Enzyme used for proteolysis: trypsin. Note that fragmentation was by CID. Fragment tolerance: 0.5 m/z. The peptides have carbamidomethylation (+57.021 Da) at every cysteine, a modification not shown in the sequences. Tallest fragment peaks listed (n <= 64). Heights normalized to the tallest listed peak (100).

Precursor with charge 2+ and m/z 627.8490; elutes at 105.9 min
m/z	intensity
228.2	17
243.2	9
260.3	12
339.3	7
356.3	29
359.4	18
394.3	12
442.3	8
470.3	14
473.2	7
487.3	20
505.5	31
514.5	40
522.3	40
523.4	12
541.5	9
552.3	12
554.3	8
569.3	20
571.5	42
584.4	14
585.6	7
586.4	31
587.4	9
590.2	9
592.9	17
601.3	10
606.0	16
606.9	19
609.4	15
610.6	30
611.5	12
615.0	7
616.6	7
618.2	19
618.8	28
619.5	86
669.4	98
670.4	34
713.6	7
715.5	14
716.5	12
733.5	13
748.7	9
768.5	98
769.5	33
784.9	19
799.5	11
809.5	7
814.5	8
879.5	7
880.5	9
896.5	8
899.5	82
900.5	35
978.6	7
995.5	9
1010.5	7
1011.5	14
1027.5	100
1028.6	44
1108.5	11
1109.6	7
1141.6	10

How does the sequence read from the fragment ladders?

The uncharged mass of the precursor at m/z 627.8490 (2+) is 1253.683 Da.

y ions in order from the C-terminus, measured from water plus a proton (19.018):
y2 260.3: +241.3 = perhaps K/Q + L/I (order unknown)
y3 359.4: +99.1 = V
y4 522.3: +162.9 = Y
y5 669.4: +147.1 = F
y6 768.5: +99.1 = V
y7 899.5: +131.0 = M
y8 1027.5: +128.0 = K/Q
y9 1141.6: +114.1 = N
Delta (MH+ - last y): 113.1 = L/I

From the N-terminus, the b series, with one proton (1.007) as its origin:
b2 228.2: +227.2 = perhaps A + R, or K/Q + V, or L/I + N (order unknown)
b3 356.3: +128.1 = K/Q
b4 487.3: +131.0 = M
b5 586.4: +99.1 = V
b6 733.5: +147.1 = F
b7 896.5: +163.0 = Y
b8 995.5: +99.0 = V
b9 1108.5: +113.0 = L/I
MH+ - H2O - last b ion: 128.2 = K/Q

The peptide assignment is INQMVFYVLK, for which the calculated mass is 1253.684 Da. Telling L from I or K from Q takes more than these masses.

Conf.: secure
Matched peaks: 1027.5 [y8], 669.4 [y5], 768.5 [y6], 899.5 [y7], 1028.6 [y8 M+1], 571.5 [y9^2], 522.3 [y4], 514.5 [y8^2], 900.5 [y7 M+1], 670.4 [y5 M+1], 769.5 [y6 M+1], 586.4 [b5], 356.3 [b3], 618.8 [precursor-18^2], 487.3 [b4], 569.3 [b5-17], 359.4 [y3], 228.2 [b2], 470.3 [b4-17], 715.5 [b6-18], 733.5 [b6], 260.3 [y2], 523.4 [y4 M+1], 1108.5 [b9], 1141.6 [y9], 995.5 [b8], 587.4 [b5 M+1], 243.2 [y2-17], 896.5 [b7], 1010.5 [y8-17], 1109.6 [b9 M+1], 879.5 [b7-17], 339.3 [b3-17], 978.6 [b8-17]